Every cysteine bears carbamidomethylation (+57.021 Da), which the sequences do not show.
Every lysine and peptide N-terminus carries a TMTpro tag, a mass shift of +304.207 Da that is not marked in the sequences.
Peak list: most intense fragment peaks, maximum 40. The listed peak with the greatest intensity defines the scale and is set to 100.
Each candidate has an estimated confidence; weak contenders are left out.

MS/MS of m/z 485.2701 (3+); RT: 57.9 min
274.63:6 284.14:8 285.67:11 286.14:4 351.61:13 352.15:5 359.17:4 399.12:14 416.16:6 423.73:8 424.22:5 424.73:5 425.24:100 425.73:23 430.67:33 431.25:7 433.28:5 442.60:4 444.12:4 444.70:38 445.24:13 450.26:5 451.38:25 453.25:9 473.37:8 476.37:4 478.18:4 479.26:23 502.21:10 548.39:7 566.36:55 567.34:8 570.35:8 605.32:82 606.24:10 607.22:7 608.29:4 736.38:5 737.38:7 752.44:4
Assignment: DGQPWDK
ID confidence: very strong
Could also be: none found
Mods: only the fixed ones
Calculated mass: 1452.7858 Da
Error: +1.8 ppm
Explained intensity: 64%
Backbone bonds with an ion: 4 of 6
Source protein: GH64 domain-containing protein (KY5_7068c, A0A291QKP8)
Species: Streptomyces formicae
Measured neutral mass: 1452.788 Da
Order not shown by the fragments: D1-Q3
Fragment assignments:
274.63 6 unknown
284.14 8 unknown
285.67 11 unknown
286.14 4 unknown
351.61 13 b4++
352.15 5 unknown
359.17 4 unknown
399.12 14 unknown
416.16 6 unknown
423.73 8 unknown
424.22 5 unknown
424.73 5 unknown
425.24 100 y4++
425.73 23 unknown
430.67 33 unknown
431.25 7 unknown
433.28 5 y1-H2O
442.60 4 unknown
444.12 4 unknown
444.70 38 b5++
445.24 13 unknown
450.26 5 unknown
451.38 25 y1
453.25 9 unknown
473.37 8 unknown
476.37 4 unknown
478.18 4 unknown
479.26 23 precursor-H2O+++
502.21 10 b6++
548.39 7 y2-H2O
566.36 55 y2
567.34 8 y2 isotope
570.35 8 unknown
605.32 82 b3
606.24 10 b3 isotope
607.22 7 unknown
608.29 4 unknown
736.38 5 unknown
737.38 7 unknown
752.44 4 y3

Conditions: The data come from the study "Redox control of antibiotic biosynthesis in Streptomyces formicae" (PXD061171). The sample was obtained from Streptomyces formicae. Recorded for this sample: material: whole-cell biomass; medium: SFM agar; time: 5 days growth. Enzymatic digestion was performed using trypsin. Acquisition: CID on Orbitrap Eclipse. Low-resolution MS/MS; allow 0.5 m/z on fragment masses.